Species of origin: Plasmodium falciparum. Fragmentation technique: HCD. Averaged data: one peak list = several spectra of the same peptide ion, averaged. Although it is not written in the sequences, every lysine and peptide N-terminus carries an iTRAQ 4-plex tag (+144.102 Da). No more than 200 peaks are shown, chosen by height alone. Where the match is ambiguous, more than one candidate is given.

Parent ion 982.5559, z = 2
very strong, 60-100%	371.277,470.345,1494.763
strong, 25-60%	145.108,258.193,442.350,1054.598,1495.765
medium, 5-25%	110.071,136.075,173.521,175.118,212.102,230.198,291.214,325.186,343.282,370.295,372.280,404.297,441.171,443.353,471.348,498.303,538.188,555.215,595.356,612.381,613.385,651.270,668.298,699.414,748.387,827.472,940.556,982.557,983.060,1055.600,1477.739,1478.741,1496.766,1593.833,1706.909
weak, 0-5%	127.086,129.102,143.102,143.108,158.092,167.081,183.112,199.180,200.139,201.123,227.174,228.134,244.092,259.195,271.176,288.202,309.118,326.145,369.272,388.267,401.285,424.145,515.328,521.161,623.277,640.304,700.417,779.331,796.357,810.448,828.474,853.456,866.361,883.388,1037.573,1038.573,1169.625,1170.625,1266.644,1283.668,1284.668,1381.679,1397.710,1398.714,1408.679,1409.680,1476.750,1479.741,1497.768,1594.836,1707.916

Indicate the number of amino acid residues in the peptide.
The peptide is 16 residues long.

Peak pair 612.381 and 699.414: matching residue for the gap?
The interval measures 87.033 and matches serine (S), residue mass 87.032.

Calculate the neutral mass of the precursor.
By the relation M = (m/z − 1.00728) × 2, M is 1963.097 Da.

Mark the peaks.
175.118 y1; 288.202 y2; 401.285 y3; 515.328 y4; 612.381 y5; 699.414 y6; 827.472 y7; 940.556 y8; 1054.598 y9; 1169.625 y10; 1283.668 y11; 1397.710 y12; 1494.763 y13; 1593.833 y14; 1706.909 y15; 258.193 b1; 371.277 b2; 470.345 b3; 158.092 y1-NH3; 271.176 y2-NH3; 498.303 y4-NH3; 595.356 y5-NH3; 810.448 y7-NH3; 1037.573 y9-NH3; 1266.644 y11-NH3; 1476.750 y13-H2O; 1477.739 y13-NH3; 230.198 a1; 343.282 a2; 442.350 a3; 982.557 parent^2; 199.180 int. II-CO; 200.139 int. NI-CO; 212.102 int. PN; 227.174 int. II; 228.134 int. NI; 325.186 int. PNI; 326.145 int. PNN; 441.171 int. PNND; 555.215 int. PNNDN; 668.298 int. PNNDNI; 145.108 cleaved tag; 259.195 b1 iso1; 372.280 b2 iso1; 443.353 a3 iso1; 471.348 b3 iso1; 613.385 y5 iso1; 700.417 y6 iso1; 828.474 y7 iso1; 983.060 parent^2 iso1; 1038.573 y9-NH3 iso1; 1055.600 y9 iso1; 1170.625 y10 iso1; 1284.668 y11 iso1; 1398.714 y12 iso1; 1478.741 y13-NH3 iso1; 1479.741 y13-NH3 iso2; 1495.765 y13 iso1; 1496.766 y13 iso2; 1497.768 y13 iso3; 1594.836 y14 iso1; 1707.916 y15 iso1

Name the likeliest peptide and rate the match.
ILVPNNDNIQSPNIIR (prob. 99%)

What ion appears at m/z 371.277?
m/z 371.277 is assigned as b2, that is, the first 2 residues (IL), charge 1+.

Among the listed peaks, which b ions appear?
b1, b2 and b3.

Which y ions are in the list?
y1, y2, y3, y4, y5, y6, y7, y8, y9, y10, y11, y12, y13, y14 and y15.